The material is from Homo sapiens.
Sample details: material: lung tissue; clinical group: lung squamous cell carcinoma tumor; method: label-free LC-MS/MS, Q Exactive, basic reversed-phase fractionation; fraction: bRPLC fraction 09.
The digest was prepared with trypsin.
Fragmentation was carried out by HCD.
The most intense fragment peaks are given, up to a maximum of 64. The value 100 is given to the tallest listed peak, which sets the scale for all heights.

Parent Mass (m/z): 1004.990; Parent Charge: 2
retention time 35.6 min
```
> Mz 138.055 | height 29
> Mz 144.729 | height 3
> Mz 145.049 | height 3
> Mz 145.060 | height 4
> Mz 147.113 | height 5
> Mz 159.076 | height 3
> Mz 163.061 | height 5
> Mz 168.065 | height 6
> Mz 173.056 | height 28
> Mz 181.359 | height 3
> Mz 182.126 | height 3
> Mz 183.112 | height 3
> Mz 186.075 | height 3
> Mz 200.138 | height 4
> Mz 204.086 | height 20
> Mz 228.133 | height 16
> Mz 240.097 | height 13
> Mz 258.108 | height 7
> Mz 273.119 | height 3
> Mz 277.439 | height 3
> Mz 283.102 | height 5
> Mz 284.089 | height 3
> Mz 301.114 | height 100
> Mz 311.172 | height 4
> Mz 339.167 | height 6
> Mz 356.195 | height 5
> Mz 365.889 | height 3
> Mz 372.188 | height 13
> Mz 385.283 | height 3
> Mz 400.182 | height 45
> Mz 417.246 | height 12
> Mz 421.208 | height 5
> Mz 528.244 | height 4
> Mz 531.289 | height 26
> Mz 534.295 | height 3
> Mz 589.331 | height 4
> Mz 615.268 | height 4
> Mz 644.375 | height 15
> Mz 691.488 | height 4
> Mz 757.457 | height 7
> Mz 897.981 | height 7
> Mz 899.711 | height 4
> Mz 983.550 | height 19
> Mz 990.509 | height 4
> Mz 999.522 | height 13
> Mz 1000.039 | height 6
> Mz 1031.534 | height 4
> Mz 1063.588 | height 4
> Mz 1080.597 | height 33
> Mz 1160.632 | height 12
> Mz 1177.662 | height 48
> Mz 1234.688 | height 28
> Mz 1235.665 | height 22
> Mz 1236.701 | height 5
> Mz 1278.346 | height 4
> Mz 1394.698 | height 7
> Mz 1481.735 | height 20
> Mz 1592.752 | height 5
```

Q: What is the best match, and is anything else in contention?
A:
- (+43.01)-EQVQSC(+57.02)GPPPELLNGNVK (confidence 0.99)

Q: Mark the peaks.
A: 145.060 is a1; 147.113 is y1; 173.056 is b1; 200.138 is internal QV-CO; 228.133 is internal QV; 273.119 is a2; 283.102 is b2-H2O; 284.089 is b2-NH3; 301.114 is b2; 356.195 is internal QVQ; 372.188 is a3; 400.182 is b3; 417.246 is y4; 421.208 is internal PPPE; 528.244 is b4; 531.289 is y5; 534.295 is internal PPPEL; 589.331 is y11++; 615.268 is b5; 644.375 is y6; 757.457 is y7; 983.550 is y9; 1063.588 is y10-NH3; 1080.597 is y10; 1160.632 is y11-NH3; 1177.662 is y11; 1234.688 is y12; 1394.698 is y13; 1481.735 is y14; 1592.752 is b14

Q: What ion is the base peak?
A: The peak at m/z 301.114 is assigned to b2, which represents the first 2 residues (EQ), charge 1+.

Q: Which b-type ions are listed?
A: b1, b2, b3, b4, b5 and b14.